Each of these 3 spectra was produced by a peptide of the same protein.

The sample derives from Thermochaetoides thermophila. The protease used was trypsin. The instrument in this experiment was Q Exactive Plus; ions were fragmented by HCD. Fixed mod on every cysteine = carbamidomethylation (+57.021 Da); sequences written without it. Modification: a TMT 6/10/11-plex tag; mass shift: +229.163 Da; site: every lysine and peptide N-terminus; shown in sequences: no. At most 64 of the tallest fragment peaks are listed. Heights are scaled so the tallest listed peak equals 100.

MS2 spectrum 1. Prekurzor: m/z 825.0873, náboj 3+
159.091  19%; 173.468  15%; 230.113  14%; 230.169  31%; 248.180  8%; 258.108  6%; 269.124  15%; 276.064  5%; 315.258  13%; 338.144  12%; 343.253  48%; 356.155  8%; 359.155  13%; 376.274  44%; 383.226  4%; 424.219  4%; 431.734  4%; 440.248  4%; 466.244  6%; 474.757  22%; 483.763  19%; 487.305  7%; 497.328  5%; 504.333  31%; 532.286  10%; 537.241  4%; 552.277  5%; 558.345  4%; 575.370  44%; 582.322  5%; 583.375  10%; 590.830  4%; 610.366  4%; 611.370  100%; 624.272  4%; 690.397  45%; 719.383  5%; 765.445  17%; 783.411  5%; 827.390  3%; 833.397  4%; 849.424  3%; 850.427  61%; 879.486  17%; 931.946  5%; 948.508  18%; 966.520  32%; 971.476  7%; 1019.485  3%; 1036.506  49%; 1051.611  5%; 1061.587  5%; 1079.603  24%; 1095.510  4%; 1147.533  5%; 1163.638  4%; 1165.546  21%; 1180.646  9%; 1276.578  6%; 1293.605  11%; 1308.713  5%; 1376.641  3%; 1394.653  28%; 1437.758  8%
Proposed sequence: IPGNPGNSITQEWCDAQK
How sure: very strong, 99%
Explained peaks: b4 611.370 | y5 850.427 | y6 1036.506 | b1 343.253 | y4 690.397 | y1 376.274 | y3 575.370 | b8 966.520 | whole tag 230.169 | y2 504.333 | y9 1394.653 | b9 1079.603 | y7 1165.546 | imm(W) 159.091 | b8-H2O 948.508 | b7 879.486 | b6 765.445 | int(PGN) 269.124 | int(TQ) 230.113 | int(TQE) 359.155 | a1 315.258 | y8 1293.605 | a4 583.375 | b10 1180.646 | b12 1437.758 | int(PGNS) 356.155 | y2-NH3 487.305 | int(QE) 258.108 | y8-NH3 1276.578 | b3 497.328 | y7-H2O 1147.533 | a9 1051.611 | b9-H2O 1061.587 | y14^2 931.946 | b11 1308.713 | int(CD) 276.064 | y5-NH3 833.397 | int(PGNPGN) 537.241 | y3-NH3 558.345 | y6-NH3 1019.485 | y9-H2O 1376.641

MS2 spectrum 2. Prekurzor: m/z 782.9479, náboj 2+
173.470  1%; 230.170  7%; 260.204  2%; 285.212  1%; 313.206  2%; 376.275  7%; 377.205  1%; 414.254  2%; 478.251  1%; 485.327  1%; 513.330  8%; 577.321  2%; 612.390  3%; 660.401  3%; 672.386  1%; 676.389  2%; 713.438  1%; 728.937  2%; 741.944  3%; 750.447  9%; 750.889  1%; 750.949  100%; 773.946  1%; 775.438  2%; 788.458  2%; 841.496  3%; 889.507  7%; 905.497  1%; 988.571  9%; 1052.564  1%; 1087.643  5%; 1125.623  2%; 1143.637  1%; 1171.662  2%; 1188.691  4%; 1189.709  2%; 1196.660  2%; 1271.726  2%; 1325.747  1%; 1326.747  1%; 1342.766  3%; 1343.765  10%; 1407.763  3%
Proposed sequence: M(ox)TVVTQFHK
How sure: very strong, 99%
Explained peaks: precursor-CH4SO^2 750.949 | y6 988.571 | y2 513.330 | whole tag 230.170 | y1 376.275 | y5 889.507 | y7 1087.643 | y8 1188.691 | b4-CH4SO 612.390 | y3 660.401 | b6-CH4SO 841.496 | b8-CH4SO 1125.623 | y4 788.458 | b4 676.389 | b3 577.321 | b2-CH4SO 414.254 | y8-NH3 1171.662 | b7 1052.564 | b1 377.205 | b2 478.251 | b5-CH4SO 713.438 | precursor-H2O^2 773.946 | b6 905.497

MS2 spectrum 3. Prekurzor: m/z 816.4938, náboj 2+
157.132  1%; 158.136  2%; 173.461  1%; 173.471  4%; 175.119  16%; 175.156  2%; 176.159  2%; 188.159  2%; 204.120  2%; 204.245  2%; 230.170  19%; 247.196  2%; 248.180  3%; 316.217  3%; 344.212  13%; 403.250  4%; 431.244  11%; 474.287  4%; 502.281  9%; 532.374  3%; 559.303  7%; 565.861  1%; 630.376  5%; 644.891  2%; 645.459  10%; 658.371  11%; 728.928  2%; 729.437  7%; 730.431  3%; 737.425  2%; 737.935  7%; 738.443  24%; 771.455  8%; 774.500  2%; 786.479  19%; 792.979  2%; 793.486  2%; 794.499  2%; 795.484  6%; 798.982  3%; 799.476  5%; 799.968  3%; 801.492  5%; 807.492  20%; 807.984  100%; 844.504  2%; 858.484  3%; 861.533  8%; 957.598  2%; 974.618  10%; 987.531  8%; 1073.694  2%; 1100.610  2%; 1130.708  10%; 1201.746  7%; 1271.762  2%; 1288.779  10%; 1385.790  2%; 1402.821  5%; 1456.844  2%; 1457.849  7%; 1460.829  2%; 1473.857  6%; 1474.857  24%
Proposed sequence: NSAGVLSEIKR
How sure: very strong, 99%
Explained peaks: precursor-NH3^2 807.984 | precursor-H2O^2 807.492 | whole tag 230.170 | y1 175.119 | b1 344.212 | b2 431.244 | b5 658.371 | y3 645.459 | y8 1130.708 | y6 974.618 | y10 1288.779 | b3 502.281 | b8 987.531 | y5 861.533 | b6 771.455 | b4 559.303 | y9 1201.746 | b10^2 729.437 | a5 630.376 | a2 403.250 | a3 474.287 | a1 316.217 | b7 858.484 | y2 532.374 | b9 1100.610 | y7 1073.694 | y10^2 644.891 | y5-NH3 844.504 | y4 774.500 | y6-NH3 957.598 | y8^2 565.861

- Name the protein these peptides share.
  Glucanase (CTHT_0031000, G0S477, Chaetomium thermophilum).

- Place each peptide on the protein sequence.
  MTVVTQFHK (305-313), NSAGVLSEIKR (314-324), IPGNPGNSITQEWCDAQK (340-357).

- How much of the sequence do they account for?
  They cover 38 of 530 residues (7%).